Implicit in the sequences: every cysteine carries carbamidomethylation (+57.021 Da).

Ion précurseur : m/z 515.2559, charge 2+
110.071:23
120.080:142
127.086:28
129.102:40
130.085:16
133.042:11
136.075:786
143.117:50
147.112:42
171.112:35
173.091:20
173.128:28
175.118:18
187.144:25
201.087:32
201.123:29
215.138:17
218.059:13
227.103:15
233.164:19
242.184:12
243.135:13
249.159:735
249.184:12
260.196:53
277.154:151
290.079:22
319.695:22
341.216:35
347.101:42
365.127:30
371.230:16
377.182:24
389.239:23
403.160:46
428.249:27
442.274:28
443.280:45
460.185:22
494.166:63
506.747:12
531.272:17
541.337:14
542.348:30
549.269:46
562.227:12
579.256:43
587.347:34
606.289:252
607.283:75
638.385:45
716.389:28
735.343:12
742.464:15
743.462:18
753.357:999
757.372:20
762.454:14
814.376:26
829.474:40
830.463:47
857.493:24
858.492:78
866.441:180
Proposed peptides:
1) YLFGCELK, probability 99%
PTMs: only the fixed ones
Formula: C48H72N10O13S
Calculated mass: 1028.5001 Da
Mass error: -2.8 ppm
Intensity explained: 78%
Bond coverage: 7 of 7
From protein: Nucleophosmin (NPM1, P06748)
Location: 17-24
Protein's organism: Homo sapiens
Specificity: one end was not made by the enzyme
Assigned peaks: [(147.112, "y1"), (260.196, "y2"), (389.239, "y3"), (549.269, "y4"), (606.289, "y5"), (753.357, "y6"), (377.182, "y6 2+"), (866.441, "y7"), (277.154, "b2"), (129.102, "y1-H2O"), (130.085, "y1-NH3"), (242.184, "y2-H2O"), (371.230, "y3-H2O"), (735.343, "y6-H2O"), (249.159, "a2"), (506.747, "parent-NH3 2+"), (215.138, "int EL-CO"), (218.059, "int GC"), (243.135, "int EL"), (290.079, "int CE"), (347.101, "int GCE"), (365.127, "int FGC"), (403.160, "int CEL"), (460.185, "int GCEL"), (494.166, "int FGCE"), (120.080, "imm(F)"), (133.042, "imm(C(cam))"), (136.075, "imm(Y)")]

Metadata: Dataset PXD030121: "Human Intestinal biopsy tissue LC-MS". Biological source: Homo sapiens. Sample conditions: material: colon biopsy tissue; clinical group: severe ulcerative colitis; treatment: none (no infliximab history). The protease used was trypsin. For these measurements the instrument was Orbitrap Exploris 480 and fragmentation was done by HCD.